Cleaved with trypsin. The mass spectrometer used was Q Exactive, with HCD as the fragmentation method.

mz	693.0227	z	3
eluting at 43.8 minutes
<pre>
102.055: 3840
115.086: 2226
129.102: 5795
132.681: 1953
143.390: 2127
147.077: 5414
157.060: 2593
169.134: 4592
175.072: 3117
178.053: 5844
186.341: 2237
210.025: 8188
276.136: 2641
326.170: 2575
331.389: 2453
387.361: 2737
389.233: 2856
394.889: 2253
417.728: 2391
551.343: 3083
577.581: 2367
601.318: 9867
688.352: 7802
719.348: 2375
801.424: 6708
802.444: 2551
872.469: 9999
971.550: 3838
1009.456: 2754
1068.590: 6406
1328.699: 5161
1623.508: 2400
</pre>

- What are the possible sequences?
  SSEGIM[Oxidation]KPYPVALSPDLEK
Confidence in the match: confident, 99%

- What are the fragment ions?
  102.055 = immonium E | 129.102 = y1-H2O | 147.077 = a2 | 157.060 = b2-H2O | 175.072 = b2 | 276.136 = int. M[Oxidation]K | 326.170 = int. PDL | 389.233 = y3 | 601.318 = y5 | 688.352 = y6 | 801.424 = y7 | 872.469 = y8 | 971.550 = y9 | 1009.456 = b9 | 1068.590 = y10 | 1328.699 = y12

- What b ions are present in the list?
  b2 and b9.

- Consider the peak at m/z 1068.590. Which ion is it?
  That peak, m/z 1068.590, is y10: the last 10 residues (PVALSPDLEK), charge 1+.

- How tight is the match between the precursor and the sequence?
  We calculate m/z 693.0222, so the error is +0.7 ppm.